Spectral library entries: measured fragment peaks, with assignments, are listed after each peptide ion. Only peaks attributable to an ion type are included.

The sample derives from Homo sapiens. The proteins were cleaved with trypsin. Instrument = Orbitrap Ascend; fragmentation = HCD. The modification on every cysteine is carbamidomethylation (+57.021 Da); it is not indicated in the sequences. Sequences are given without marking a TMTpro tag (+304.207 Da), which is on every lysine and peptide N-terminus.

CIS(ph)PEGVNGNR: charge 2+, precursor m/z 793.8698
175.1187	4	y1+
305.2133	1	tag ion
346.1830	2	y3+
437.2500	2	a1+
443.1987	2	y4-NH3+
460.2260	2	y4+
465.2450	6	b1+
578.3289	2	b2+
616.3155	10	y6+
647.3509	17	b3-H3PO4+
744.8804	100	precursor-H3PO4++
784.8639	2	precursor-H2O++
785.3536	2	precursor-NH3++
824.4011	2	y8-H2O+
825.3845	2	y8-NH3+
842.4101	28	y8+
873.4468	3	b5-H3PO4+
911.4320	3	y9-H3PO4+
930.4673	1	b6-H3PO4+
1024.5150	4	y10-H3PO4+
1029.5353	2	b7-H3PO4+
Posterior probability: 99%

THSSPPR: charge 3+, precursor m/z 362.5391
157.0969	14	internal-SP-CO
158.0921	13	y1-NH3+
175.1187	68	y1+
185.0918	7	internal-SP
185.1155	9	y3++
255.1448	30	y2-NH3+
272.1732	27	y2+
305.2138	27	tag ion
306.6744	14	b3-H2O++
315.6800	10	b3++
331.6718	14	y6-H2O++
351.2132	7	y3-H2O+
352.1974	46	y3-NH3+
369.2239	55	y3+
378.2665	24	a1+
406.2617	99	b1+
456.2558	50	y4+
525.2773	9	y5-H2O+
543.2881	100	y5+
543.3199	7	b2+
662.3361	8	y6-H2O+
680.3471	13	y6+
Posterior probability: 99%

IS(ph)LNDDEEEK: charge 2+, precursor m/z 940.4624
305.2139	7	tag ion
390.3031	5	a1+
418.2982	9	b1+
451.3194	9	y1+
487.3198	7	b2-H3PO4+
580.3623	4	y2+
600.4036	3	b3-H3PO4+
709.4052	3	y3+
714.4468	3	b4-H3PO4+
820.4371	2	y4-H2O+
829.4731	6	b5-H3PO4+
838.4467	9	y4+
891.4728	100	precursor-H3PO4++
944.4998	8	b6-H3PO4+
953.4737	7	y5+
1068.4991	3	y6+
1073.5427	3	b7-H3PO4+
1182.5443	4	y7+
1202.5851	4	b8-H3PO4+
1295.6307	3	y8+
1331.6281	6	b9-H3PO4+
1364.6495	7	y9-H3PO4+
Posterior probability: 99%

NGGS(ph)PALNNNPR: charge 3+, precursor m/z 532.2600
141.1020	5	internal-PA-CO
169.0966	5	internal-PA
175.1187	6	y1+
229.0925	4	internal-NN
255.1448	11	y2-NH3+
272.1713	21	y2+
305.2141	4	tag ion
369.1874	4	y3-NH3+
419.2573	11	b1+
448.2399	5	y8++
476.2779	11	b2+
500.2569	23	y4+
597.2731	13	y5-NH3+
602.3215	54	b4-H3PO4+
614.2997	100	y5+
699.3736	8	b5-H3PO4+
700.2980	4	b4+
710.3571	10	y6-NH3+
727.3833	66	y6+
770.4110	51	b6-H3PO4+
781.3958	8	y7-NH3+
798.4200	44	y7+
868.3874	6	b6+
Posterior probability: 99%

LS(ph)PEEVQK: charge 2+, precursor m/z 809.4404
305.2136	9	tag ion
390.3026	3	a1+
418.2983	9	b1+
451.3193	17	y1+
487.3195	28	b2-H3PO4+
579.3780	7	y2+
678.4473	7	y3+
760.4518	100	precursor-H3PO4++
807.4901	6	y4+
842.4572	5	b5-H3PO4+
941.5263	6	b6-H3PO4+
1033.5837	26	y6+
1069.5865	4	b7-H3PO4+
1102.6074	5	y7-H3PO4+
Posterior probability: 99%